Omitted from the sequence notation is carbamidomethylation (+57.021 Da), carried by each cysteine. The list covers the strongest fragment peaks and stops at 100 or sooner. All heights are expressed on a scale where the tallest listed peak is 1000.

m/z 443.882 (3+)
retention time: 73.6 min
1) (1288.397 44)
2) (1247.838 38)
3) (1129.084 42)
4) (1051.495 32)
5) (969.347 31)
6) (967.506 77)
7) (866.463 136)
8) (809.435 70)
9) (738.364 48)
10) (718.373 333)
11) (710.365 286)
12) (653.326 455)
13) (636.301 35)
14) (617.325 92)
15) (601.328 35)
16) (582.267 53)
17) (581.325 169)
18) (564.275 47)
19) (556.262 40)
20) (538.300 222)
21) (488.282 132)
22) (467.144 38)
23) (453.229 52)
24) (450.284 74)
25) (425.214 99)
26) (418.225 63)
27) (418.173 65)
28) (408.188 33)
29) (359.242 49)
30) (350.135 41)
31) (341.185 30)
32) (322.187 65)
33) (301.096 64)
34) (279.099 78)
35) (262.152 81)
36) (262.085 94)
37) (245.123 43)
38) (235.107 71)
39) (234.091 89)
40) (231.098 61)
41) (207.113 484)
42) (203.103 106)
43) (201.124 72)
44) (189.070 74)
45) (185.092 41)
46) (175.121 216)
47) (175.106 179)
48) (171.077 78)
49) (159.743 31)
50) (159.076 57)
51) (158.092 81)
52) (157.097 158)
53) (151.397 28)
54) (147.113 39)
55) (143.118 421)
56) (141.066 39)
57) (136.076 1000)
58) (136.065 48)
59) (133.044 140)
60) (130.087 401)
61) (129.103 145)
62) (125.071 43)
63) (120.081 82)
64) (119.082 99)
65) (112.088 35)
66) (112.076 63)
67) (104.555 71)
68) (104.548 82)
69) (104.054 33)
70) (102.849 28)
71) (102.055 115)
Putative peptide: TTCTGVEMFRK
Posterior probability: 99%
PTMs: only the fixed ones
Elemental formula: C55H92N16O18S2
Monoisotopic mass: 1328.6217 Da
Bond coverage: 8 of 10
Species: Bordetella bronchiseptica
Observed mass: 1328.624 Da
Order taken from the database: F9-R10
Peak identities:
y1 147.113
y3 450.284
y4 581.325
y5 710.365
y6 809.435
y7 866.463
y8 967.506
y9^2+ 564.275
b2 203.103
y1-H2O 129.103
y1-NH3 130.087
y7-NH3^2+ 425.214
b2-H2O 185.092
a2 175.106
imm. E 102.055
imm. M 104.054
imm. R-NH3 112.088
imm. F 120.081
imm. C(cam) 133.044

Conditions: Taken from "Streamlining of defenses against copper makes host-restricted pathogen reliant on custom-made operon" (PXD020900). The specimen is from Bordetella bronchiseptica. Recorded for this sample: material: cells; medium: Stainer-Scholte medium. Enzyme: trypsin. For these measurements the instrument was Q Exactive.